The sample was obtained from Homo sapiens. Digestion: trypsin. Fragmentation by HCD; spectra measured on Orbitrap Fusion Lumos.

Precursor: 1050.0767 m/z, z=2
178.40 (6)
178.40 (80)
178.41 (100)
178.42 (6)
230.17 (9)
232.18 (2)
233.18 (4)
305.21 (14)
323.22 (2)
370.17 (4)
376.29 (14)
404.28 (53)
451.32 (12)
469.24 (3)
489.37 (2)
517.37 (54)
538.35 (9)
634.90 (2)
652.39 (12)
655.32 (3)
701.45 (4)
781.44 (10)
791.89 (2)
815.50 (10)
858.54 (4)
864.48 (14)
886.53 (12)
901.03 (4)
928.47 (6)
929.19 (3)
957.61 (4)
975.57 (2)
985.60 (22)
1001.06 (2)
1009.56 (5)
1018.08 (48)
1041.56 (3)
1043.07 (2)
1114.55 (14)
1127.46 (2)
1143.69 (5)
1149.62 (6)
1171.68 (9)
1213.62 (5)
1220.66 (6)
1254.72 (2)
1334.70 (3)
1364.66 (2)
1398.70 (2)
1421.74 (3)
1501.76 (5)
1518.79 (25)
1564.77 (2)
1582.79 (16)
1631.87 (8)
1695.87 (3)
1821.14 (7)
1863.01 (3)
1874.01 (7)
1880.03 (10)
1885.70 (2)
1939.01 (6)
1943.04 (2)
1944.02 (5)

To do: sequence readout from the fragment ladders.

Converting the precursor at m/z 1050.0767 (2+) to neutral mass gives 2098.139 Da.

Stepping through the y ions from the C-terminus, beginning from water plus a proton (19.018):
y1 451.32: +432.30 = K(+304.21)
y2 538.35: +87.03 = S
y3 652.39: +114.04 = N
y4 781.44: +129.05 = E
y5 928.47: +147.03 = M(+15.99)
y6 1114.55: +186.08 = W
y7 1213.62: +99.07 = V
y9 1398.70: +185.08 = a gap (could be A + N, or G + Q, in either order)
y11 1582.79: +184.09 = a gap (could be P + S, in either order)
y12 1695.87: +113.08 = L/I
Last y -> MH+ (whole peptide): 403.28 = V with the terminal +304.21

The b series is read from the N-terminus and starts from a proton (1.007):
b1 404.28: +403.27 = V with the terminal +304.21
b2 517.37: +113.09 = L/I
b4 701.45: +184.08 = a gap (could be P + S, in either order)
b5 815.50: +114.05 = N
b6 886.53: +71.03 = A
b7 985.60: +99.07 = V
b8 1171.68: +186.08 = W

The steps fix [+304.2071]-VL[184.08 Da]NAVWM[+15.9949]ENSK[+304.2071], where a mass stands for residues that they leave open. Read L as L or I.

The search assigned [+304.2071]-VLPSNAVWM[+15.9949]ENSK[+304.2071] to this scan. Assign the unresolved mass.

184.08: PS, 184.085 by calculation
Whole peptide: calculated 2098.138 Da, measured 2098.139.

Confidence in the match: 0.99
Matched peaks: 517.37 b2; 404.28 b1; 1018.08 precursor-CH4SO^2; 1518.79 y11-CH4SO; 985.60 b7; 1582.79 y11; 864.48 y5-CH4SO; 376.29 a1; 1114.55 y6; 305.21 tag ion; 886.53 b6; 652.39 y3; 451.32 y1; 815.50 b5; 781.44 y4; 1171.68 b8; 538.35 y2; 1631.87 y12-CH4SO; 1149.62 y7-CH4SO; 928.47 y5; 1220.66 y8-CH4SO; 1213.62 y7; 1143.69 a8; 370.17 internal-PSNA; 957.61 a7; 701.45 b4; 858.54 a6; 469.24 internal-PSNAV; 1421.74 y10-CH4SO; 655.32 internal-PSNAVW; 1041.56 precursor-NH3^2; 1695.87 y12; 1334.70 y9-CH4SO; 791.89 y11^2; 489.37 a2; 1398.70 y9; 1254.72 b9-CH4SO; 1564.77 y11-H2O